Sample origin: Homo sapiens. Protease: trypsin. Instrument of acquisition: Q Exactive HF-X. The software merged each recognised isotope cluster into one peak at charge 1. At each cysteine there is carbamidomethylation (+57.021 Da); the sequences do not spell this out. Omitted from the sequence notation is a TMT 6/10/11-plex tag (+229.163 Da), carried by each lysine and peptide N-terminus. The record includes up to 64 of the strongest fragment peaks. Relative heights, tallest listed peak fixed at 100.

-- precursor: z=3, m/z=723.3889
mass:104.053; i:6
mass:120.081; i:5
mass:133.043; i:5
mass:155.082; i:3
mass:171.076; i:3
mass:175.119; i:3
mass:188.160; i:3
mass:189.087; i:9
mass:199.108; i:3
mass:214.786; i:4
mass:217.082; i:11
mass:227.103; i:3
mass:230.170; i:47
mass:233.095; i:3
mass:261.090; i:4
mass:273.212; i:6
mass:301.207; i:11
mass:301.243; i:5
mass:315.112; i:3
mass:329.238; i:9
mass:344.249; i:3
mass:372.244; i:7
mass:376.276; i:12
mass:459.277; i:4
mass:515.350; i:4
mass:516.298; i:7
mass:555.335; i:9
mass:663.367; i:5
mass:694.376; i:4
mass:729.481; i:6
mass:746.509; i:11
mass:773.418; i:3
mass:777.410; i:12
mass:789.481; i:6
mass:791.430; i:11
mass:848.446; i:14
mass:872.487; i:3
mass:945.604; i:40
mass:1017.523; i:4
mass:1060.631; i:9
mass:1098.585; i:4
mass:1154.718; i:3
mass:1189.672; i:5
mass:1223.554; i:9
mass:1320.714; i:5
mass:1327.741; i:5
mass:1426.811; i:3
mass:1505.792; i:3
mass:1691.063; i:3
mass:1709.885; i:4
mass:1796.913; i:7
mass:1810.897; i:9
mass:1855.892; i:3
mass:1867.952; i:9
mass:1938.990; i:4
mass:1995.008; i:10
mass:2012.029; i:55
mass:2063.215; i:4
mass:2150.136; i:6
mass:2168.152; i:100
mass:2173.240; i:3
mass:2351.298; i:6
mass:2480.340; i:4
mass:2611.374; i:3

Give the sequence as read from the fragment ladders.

The precursor's neutral mass is 2167.145 Da, given m/z 723.3889 and charge 3+.

Here is the y series, read from the C-terminus and starting from water plus a proton (19.018):
y1 376.276: +357.258 = K(+229.16)
y 746.509: +370.233 = an open gap
y 945.604: +199.095 = a gap, perhaps A + Q
y 1060.631: +115.027 = D
y 1189.672: +129.041 = E
y 1320.714: +131.042 = M
y 1505.792: +185.078 = a gap, perhaps A + N, or G + Q
y 1709.885: +204.093 = a gap, perhaps F + G
y 1796.913: +87.028 = S
y 1867.952: +71.039 = A
How far from the last y ion to MH+? 300.20 = A with the terminal +229.16

b ions: N-terminus first, starting mass one proton (1.007):
b1 301.207: +300.200 = A with the terminal +229.16
b2 372.244: +71.037 = A
b3 459.277: +87.033 = S
b4 516.298: +57.021 = G
b5 663.367: +147.069 = F
b6 777.410: +114.043 = N
b7 848.446: +71.036 = A
b 1223.554: +375.108 = an open gap

From these steps alone: AASGFNAMED<gap 199.095><gap 370.233>K.

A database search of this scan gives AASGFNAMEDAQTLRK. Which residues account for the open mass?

199.095: AQ, 199.096 by calculation
370.233: TLR, 370.233 by calculation
The peptide's calculated mass is 2167.146 Da.

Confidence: 99%
Assigned peaks:
m/z 2168.15: precursor
m/z 230.17: cleaved tag
m/z 945.60: y6
m/z 848.45: b7
m/z 777.41: b6
m/z 376.28: y1
m/z 301.21: b1
m/z 746.51: y4
m/z 1060.63: y7
m/z 1867.95: y15
m/z 1223.55: b10
m/z 516.30: b4
m/z 1796.91: y14
m/z 372.24: b2
m/z 273.21: a1
m/z 104.05: imm. M
m/z 729.48: y4-17
m/z 120.08: imm. F
m/z 663.37: b5
m/z 1320.71: y9
m/z 1189.67: y8
m/z 1709.89: y13
m/z 459.28: b3
m/z 515.35: y2-17
m/z 344.25: a2
m/z 1505.79: y11